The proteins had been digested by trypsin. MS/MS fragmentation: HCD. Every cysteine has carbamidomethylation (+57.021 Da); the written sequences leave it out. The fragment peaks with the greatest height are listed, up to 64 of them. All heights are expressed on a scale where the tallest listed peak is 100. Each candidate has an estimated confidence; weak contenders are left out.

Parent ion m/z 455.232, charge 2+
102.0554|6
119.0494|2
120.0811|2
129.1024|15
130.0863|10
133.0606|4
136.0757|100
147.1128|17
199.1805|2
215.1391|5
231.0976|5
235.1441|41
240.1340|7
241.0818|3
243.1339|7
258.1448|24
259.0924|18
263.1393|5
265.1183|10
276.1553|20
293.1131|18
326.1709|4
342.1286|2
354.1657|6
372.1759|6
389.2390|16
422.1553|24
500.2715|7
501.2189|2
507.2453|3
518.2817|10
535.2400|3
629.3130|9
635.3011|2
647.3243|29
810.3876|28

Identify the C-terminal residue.
Residue: lysine (K).

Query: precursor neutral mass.
908.449 Da, from (m/z − 1.00728) × 2.

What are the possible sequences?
{"VYEEIEK": "very high"}

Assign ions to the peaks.
147.1128 y1, 276.1553 y2, 389.2390 y3, 518.2817 y4, 647.3243 y5, 810.3876 y6, 263.1393 b2, 129.1024 y1-H2O, 130.0863 y1-NH3, 258.1448 y2-H2O, 500.2715 y4-H2O, 629.3130 y5-H2O, 235.1441 a2, 215.1391 internal EI-CO, 231.0976 internal EE-CO, 241.0818 internal EE-H2O, 243.1339 internal EI, 259.0924 internal EE, 265.1183 internal YE-CO, 293.1131 internal YE, 354.1657 internal EEI-H2O, 372.1759 internal EEI, 422.1553 internal YEE, 501.2189 internal EEIE, 535.2400 internal YEEI, 102.0554 imm(E), 136.0757 imm(Y)

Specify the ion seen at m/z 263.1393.
Identity of m/z 263.1393: b2 - the first 2 residues (VY), charge 1+.